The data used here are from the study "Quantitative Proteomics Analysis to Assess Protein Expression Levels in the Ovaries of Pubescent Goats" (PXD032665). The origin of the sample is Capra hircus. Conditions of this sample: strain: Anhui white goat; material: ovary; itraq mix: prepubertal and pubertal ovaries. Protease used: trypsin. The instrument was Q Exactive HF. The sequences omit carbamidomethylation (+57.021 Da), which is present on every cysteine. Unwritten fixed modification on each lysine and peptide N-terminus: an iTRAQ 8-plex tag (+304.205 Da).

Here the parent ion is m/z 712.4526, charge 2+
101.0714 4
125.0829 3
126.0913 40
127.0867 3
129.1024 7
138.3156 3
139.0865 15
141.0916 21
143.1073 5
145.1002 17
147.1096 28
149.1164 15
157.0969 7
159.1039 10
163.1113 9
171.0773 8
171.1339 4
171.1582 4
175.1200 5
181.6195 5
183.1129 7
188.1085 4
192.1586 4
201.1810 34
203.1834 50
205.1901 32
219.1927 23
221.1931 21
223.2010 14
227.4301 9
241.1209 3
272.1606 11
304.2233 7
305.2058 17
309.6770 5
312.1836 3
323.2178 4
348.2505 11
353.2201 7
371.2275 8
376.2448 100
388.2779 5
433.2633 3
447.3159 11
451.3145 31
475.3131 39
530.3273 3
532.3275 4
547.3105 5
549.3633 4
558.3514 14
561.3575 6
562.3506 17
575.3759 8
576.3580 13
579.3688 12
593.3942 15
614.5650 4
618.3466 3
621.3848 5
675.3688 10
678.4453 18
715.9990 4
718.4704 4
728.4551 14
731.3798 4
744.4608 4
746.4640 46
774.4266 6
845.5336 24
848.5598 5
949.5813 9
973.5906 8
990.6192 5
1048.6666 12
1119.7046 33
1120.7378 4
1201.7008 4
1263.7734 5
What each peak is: y1 451.3145 | y2 579.3688 | y3 678.4453 | y6 949.5813 | y7 1048.6666 | b1 376.2448 | b2 475.3131 | b3 562.3506 | b5 746.4640 | b6 845.5336 | b7 973.5906 | y2-H2O 561.3575 | b5-H2O 728.4551 | a1 348.2505 | a2 447.3159 | a5 718.4704 | internal SAI 272.1606 | internal VSAI 371.2275 | imm(Q) 101.0714
Best match: AVSAIVQK
Est. probability: 0.98
Elemental formula: C50[13C]14H114N16[15N]2O17
Precursor mass error: -7.9 ppm
Matched intensity: 38%
Backbone bonds with an ion: 6 of 7
Measured neutral mass: 1422.891 Da
Residues the ladder does not order: A4-I5